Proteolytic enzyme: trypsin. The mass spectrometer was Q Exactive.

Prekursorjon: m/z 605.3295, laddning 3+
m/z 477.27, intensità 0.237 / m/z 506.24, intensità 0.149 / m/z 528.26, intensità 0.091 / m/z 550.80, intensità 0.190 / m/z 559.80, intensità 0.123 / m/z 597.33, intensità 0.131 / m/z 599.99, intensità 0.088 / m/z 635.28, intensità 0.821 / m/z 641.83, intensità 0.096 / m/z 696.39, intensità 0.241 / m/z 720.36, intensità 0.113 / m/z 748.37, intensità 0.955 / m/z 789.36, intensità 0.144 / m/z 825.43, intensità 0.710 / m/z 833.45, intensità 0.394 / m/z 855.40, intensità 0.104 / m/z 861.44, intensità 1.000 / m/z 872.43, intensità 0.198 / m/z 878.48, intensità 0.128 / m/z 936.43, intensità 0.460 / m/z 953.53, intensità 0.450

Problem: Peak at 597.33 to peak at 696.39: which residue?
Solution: For a gap of 99.06, the match is valine (V), with residue mass 99.07.

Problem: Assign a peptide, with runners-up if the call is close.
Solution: ARYDEIIKEVSSYLK
Conf.: almost certain

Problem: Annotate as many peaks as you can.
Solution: y8++ at 477.27, b4 at 506.24, b9-H2O++ at 550.80, b9++ at 559.80, y5 at 597.33, b5 at 635.28, y6 at 696.39, b6 at 748.37, y7 at 825.43, a7 at 833.45, b7 at 861.44, y8 at 953.53